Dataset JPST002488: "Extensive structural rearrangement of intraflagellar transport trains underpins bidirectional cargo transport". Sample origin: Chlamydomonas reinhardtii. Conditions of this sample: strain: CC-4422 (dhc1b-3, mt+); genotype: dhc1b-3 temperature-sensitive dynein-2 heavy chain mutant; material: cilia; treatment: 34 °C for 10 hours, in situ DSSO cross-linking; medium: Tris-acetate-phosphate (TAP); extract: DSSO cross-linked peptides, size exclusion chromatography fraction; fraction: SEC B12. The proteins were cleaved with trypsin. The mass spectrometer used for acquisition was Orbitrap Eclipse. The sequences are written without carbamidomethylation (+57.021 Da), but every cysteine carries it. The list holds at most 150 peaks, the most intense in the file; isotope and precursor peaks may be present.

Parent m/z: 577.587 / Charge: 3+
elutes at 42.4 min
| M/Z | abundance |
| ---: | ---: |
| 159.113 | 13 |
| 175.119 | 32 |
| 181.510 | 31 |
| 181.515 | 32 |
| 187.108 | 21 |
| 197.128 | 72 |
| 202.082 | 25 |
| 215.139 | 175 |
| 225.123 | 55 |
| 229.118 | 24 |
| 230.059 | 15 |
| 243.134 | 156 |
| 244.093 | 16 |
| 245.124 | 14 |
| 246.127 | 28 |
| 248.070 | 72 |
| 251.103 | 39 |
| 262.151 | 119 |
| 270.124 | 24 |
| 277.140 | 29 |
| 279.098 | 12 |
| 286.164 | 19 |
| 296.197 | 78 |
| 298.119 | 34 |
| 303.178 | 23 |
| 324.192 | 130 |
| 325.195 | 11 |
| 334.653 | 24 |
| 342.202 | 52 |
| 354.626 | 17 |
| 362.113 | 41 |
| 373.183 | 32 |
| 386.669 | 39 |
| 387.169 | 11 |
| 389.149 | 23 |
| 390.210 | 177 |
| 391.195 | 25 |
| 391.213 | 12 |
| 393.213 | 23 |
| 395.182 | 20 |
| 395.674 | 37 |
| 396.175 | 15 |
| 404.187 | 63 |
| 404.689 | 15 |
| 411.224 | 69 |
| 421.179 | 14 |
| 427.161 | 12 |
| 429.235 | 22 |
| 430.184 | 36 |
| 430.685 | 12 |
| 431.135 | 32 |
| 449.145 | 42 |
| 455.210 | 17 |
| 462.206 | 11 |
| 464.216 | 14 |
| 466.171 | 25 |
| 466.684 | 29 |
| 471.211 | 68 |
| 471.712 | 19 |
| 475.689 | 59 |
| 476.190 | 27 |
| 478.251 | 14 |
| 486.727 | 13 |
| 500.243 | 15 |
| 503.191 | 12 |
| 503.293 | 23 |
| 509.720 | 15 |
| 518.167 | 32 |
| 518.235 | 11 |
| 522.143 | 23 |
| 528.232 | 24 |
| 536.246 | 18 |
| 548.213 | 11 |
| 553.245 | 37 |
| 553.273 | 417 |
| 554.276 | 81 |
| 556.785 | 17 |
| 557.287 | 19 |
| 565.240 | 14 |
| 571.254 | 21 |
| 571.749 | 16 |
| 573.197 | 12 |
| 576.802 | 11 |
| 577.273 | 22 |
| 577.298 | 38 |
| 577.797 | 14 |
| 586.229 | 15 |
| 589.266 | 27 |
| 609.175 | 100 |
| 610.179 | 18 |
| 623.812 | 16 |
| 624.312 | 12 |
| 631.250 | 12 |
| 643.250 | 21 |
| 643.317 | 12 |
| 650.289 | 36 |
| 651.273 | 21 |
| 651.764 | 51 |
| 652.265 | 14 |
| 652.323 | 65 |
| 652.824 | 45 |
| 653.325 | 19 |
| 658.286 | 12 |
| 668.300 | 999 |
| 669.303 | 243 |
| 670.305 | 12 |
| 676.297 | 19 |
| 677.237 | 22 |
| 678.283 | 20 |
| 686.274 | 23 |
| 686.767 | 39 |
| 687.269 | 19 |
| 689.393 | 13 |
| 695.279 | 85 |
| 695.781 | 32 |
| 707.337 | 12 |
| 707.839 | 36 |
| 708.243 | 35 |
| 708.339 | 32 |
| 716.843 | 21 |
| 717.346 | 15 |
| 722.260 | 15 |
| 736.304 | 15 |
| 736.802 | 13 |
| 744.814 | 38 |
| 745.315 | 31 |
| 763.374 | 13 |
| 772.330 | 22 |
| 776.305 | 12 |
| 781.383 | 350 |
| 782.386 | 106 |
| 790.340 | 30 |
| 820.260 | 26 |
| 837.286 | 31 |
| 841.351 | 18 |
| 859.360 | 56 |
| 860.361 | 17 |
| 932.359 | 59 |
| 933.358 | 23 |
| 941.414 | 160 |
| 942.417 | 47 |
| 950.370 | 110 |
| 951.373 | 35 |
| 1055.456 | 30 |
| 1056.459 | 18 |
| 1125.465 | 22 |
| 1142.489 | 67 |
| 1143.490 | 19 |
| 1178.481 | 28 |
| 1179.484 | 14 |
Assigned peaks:
VS-CO internal 159.113
y1 175.119
VS internal 187.108
SN internal 202.082
a2 215.139
b2-H2O 225.123
LD internal 229.118
SC-H2O internal 230.059
b2 243.134
y2-NH3 245.124
SC internal 248.070
DY-CO internal 251.103
y2 262.151
y4²⁺ 277.140
DY internal 279.098
b3-H2O 324.192
b3-H2O+i 325.195
y5²⁺ 334.653
b3 342.202
CSN internal 362.113
y3-NH3 373.183
CLD internal 389.149
y3 390.210
y6²⁺ 391.195
y3+i 391.213
b4-H2O 411.224
b4 429.235
SCSN internal 449.145
y7-H2O²⁺ 462.206
y7²⁺ 471.211
y7²⁺+i 471.712
NCLD internal 503.191
CSNC internal 522.143
y8²⁺ 528.232
y4-NH3 536.246
y4 553.273
y4+i 554.276
b5-H2O 571.254
y9²⁺ 571.749
b5 589.266
y10-NH3²⁺ 643.250
y5-H2O 650.289
y5-NH3 651.273
y10²⁺ 651.764
y10²⁺+i 652.265
b6-H2O 658.286
y5 668.300
y5+i 669.303
y5+2i 670.305
b6 676.297
y11-H2O²⁺ 686.274
y11-NH3²⁺ 686.767
y11-NH3²⁺+i 687.269
y11²⁺ 695.279
y11²⁺+i 695.781
y12-NH3²⁺ 736.304
y12-NH3²⁺+i 736.802
y12²⁺ 744.814
y12²⁺+i 745.315
y6-H2O 763.374
b7-H2O 772.330
y6 781.383
y6+i 782.386
b7 790.340
b8-H2O 932.359
b8-H2O+i 933.358
y7 941.414
y7+i 942.417
b8 950.370
b8+i 951.373
y8 1055.456
y8+i 1056.459
y9-NH3 1125.465
y9 1142.489
y9+i 1143.490
b10 1178.481
b10+i 1179.484
Best candidate: ELVSCSNCLDYQSR
Confidence: firm, 99%
Elemental formula: C69H111N21O27S2; Calculated mass: 1729.7400 Da; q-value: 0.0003; Protein: serine--tRNA ligase (CHLRE_03g189400v5, A8IRT6); Position in protein: 361-374; Precursor neutral mass: 1729.739 Da; Order not fixed by the main ion series: E1-L2